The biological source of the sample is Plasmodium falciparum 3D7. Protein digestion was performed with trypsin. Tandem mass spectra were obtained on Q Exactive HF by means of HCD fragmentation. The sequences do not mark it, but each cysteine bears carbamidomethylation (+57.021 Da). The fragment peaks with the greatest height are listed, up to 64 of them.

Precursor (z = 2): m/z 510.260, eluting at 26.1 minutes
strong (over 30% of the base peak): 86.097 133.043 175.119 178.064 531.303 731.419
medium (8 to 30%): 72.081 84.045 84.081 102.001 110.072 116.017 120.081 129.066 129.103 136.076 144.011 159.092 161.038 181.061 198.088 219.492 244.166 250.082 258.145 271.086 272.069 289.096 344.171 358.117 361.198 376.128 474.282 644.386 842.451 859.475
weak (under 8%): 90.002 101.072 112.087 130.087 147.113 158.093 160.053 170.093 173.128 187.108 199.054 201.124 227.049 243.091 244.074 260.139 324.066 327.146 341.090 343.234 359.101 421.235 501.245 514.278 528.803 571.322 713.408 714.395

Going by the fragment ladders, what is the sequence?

The precursor at m/z 510.260 with charge 2+ has a neutral mass of 1018.505 Da.

y series, C-terminal end first, starting from the mass of water plus a proton (19.018):
y1 175.119: +156.101 = R
y2 361.198: +186.079 = W
y3 474.282: +113.084 = L/I
y4 531.303: +57.021 = G
y5 644.386: +113.083 = L/I
y6 731.419: +87.033 = S
y7 859.475: +128.056 = Q
Delta mass, final y ion to intact peptide (MH+): 160.04 = C(+57.02)

b ions in order from the N-terminus, measured from a proton (1.007):
b2 289.096: +288.089 = maybe C(+57.02) + Q; order not shown
b3 376.128: +87.032 = S

The peptide matched here is CQSIGLWR; its mass is calculated as 1018.502 Da. The steps do not tell L from I, so the letters chosen there are not shown by the ladders.

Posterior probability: 99%
Ion assignments:
y6 731.419
y4 531.303
a1 133.043
L/I immonium 86.097
y1 175.119
y5 644.386
y2-NH3 344.171
b2 289.096
y7-NH3 842.451
W immonium 159.092
y2 361.198
b3-H2O 358.117
b2-NH3 272.069
b3 376.128
y7 859.475
Q-NH3 immonium 84.045
SIG internal 258.145
y3 474.282
b2-H2O 271.086
SI-CO internal 173.128
b3-NH3 359.101
y4-NH3 514.278
y1-NH3 158.093
y6-NH3 714.395
y7-H2O^2 421.235
Q immonium 101.072
y6-H2O 713.408
SI internal 201.124
R-NH3 immonium 112.087